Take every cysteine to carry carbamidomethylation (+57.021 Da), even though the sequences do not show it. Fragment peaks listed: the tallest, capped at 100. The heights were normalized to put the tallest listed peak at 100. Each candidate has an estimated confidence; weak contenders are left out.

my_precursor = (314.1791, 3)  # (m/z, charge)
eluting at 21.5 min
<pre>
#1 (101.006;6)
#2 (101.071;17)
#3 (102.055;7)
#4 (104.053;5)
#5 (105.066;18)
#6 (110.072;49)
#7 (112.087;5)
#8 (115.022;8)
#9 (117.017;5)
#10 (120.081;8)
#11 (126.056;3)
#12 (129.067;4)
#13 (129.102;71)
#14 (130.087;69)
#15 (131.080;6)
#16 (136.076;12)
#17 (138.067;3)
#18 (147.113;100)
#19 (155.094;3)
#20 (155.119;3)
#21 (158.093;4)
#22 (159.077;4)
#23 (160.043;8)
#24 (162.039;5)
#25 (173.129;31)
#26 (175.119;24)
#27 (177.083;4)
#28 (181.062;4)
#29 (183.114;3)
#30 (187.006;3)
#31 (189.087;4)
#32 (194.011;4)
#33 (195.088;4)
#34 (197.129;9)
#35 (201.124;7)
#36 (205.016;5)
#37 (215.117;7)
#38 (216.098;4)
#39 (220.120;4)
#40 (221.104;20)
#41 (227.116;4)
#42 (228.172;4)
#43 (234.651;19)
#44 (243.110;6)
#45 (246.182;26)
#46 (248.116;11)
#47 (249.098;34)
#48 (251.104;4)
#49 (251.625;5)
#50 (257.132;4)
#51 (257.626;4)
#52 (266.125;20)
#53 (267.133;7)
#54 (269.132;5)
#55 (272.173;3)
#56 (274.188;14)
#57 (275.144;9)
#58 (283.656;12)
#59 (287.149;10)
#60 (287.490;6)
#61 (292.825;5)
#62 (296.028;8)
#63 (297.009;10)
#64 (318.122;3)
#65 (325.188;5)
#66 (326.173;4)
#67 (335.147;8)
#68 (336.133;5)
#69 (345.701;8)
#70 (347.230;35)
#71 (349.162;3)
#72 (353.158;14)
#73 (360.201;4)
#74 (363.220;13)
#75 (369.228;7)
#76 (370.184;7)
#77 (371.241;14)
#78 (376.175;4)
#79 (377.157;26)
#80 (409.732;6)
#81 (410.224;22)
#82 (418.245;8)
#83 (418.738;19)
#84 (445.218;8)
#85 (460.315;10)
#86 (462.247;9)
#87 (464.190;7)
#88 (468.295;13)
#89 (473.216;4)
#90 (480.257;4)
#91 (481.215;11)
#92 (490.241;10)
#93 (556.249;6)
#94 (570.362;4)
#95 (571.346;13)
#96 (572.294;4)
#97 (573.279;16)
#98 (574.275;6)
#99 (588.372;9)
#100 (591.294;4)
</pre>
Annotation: 101.071 -> immonium Q | 110.072 -> immonium H | 129.102 -> y1-H2O | 130.087 -> y1-NH3 | 147.113 -> y1 | 177.083 -> b3++ | 216.098 -> b2 | 228.172 -> y2-H2O | 246.182 -> y2 | 335.147 -> b3-H2O | 336.133 -> b3-NH3 | 347.230 -> y3 | 353.158 -> b3 | 363.220 -> y6++ | 418.245 -> y7-H2O++ | 418.738 -> y7-NH3++ | 460.315 -> y4 | 464.190 -> b4-NH3 | 480.257 -> internal HQIT | 481.215 -> b4 | 570.362 -> y5-H2O | 571.346 -> y5-NH3 | 588.372 -> y5
Call: SQHQITVK (confidence 0.99)
Elemental formula: C40H69N13O13
Monoisotopic mass: 939.5138 Da
Explained intensity: 44%
Bond coverage: 6 of 7
Order not shown by the fragments: S1-Q2

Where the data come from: Material from Bombyx mori was analysed. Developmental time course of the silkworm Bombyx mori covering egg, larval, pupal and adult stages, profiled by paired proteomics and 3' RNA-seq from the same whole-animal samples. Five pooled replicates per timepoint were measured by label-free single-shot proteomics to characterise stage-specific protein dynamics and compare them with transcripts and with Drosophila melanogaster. Recorded for this sample: material: whole animal; time: pupa, day 3 post-pupation; stage: pupa. The proteins underwent trypsin digestion. Instrument used: Orbitrap Exploris 480. Fragmentation used: HCD.